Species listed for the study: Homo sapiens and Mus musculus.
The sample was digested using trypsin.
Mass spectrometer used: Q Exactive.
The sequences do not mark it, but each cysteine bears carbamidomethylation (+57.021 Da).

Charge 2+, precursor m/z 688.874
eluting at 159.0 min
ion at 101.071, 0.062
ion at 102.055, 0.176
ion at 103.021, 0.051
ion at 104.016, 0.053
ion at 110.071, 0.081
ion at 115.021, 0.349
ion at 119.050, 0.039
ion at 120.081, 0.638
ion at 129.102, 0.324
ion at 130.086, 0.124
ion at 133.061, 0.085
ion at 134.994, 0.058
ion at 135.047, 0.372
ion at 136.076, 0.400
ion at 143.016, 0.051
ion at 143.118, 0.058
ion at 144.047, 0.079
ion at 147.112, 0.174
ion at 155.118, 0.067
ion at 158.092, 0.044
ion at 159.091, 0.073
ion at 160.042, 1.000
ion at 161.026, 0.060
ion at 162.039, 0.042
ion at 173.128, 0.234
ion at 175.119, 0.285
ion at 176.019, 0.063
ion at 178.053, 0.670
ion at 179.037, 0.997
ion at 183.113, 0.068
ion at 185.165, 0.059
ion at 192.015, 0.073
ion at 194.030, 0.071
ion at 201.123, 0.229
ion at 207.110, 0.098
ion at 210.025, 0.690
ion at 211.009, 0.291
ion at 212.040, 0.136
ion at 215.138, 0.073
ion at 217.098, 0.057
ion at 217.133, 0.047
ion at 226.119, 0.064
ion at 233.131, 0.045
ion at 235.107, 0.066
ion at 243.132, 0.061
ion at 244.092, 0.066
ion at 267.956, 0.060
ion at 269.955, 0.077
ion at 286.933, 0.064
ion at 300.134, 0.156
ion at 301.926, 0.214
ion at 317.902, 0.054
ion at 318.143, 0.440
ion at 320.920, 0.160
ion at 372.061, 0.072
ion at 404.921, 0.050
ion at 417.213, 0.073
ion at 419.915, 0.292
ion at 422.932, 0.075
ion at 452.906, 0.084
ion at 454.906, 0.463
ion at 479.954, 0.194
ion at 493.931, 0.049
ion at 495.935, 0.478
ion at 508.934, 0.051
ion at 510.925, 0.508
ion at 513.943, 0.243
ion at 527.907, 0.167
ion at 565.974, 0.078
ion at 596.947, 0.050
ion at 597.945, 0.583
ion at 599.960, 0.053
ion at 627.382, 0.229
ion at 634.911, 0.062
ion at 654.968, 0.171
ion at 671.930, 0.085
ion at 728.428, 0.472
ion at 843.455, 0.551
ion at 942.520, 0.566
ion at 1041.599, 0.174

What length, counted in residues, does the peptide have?
12 residues.

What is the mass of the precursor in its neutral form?
1375.733 Da, obtained as 2 × (m/z − 1.00728).

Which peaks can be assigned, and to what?
175.119 is y1+, 627.382 is y5+, 728.428 is y6+, 843.455 is y7+, 942.520 is y8+, 1041.599 is y9+, 235.107 is b2+, 158.092 is y1-NH3+, 217.098 is b2-H2O+, 318.143 is b3-H2O+, 417.213 is b4-H2O+, 207.110 is a2+, 102.055 is imm E, 120.081 is imm F

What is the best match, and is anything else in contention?
FSTVVDTPELLR
Estimated probability: 99%

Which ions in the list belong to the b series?
b2.